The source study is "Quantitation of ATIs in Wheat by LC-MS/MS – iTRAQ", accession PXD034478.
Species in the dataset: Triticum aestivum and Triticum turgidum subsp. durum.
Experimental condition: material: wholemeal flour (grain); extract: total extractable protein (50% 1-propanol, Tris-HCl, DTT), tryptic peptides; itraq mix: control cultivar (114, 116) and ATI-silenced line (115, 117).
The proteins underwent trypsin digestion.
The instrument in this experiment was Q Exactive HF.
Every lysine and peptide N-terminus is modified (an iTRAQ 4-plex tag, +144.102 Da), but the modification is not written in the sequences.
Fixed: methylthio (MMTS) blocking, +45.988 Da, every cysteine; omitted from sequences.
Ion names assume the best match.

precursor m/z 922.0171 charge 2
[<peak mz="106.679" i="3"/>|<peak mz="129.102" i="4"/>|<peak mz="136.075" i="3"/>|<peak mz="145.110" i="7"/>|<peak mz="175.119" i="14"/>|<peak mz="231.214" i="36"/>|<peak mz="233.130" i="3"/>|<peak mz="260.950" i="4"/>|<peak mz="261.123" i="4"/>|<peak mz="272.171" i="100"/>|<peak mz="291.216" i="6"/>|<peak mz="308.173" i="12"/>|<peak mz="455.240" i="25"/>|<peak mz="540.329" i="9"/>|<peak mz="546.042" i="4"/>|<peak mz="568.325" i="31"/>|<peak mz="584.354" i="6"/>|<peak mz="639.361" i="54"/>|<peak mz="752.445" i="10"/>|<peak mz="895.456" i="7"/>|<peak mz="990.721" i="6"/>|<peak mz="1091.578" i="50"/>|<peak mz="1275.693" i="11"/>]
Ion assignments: 136.075 (Imm-Y) | 145.110 (tag ion) | 175.119 (y_1) | 272.171 (y_2) | 308.173 (b_1) | 455.240 (b_2) | 540.329 (a_3) | 568.325 (b_3) | 639.361 (b_4) | 752.445 (b_5) | 895.456 (y_8) | 1091.578 (y_10) | 1275.693 (y_12)
Sequence: YFIALPVPSQPVDPR
Posterior probability: 0.99
Chemical formula: C85[13C]3H135N20[15N]O22
Calculated monoisotopic mass: 1842.0162 Da
Matched intensity: 81%
Bond coverage: 8 of 14
Observed mass: 1842.020 Da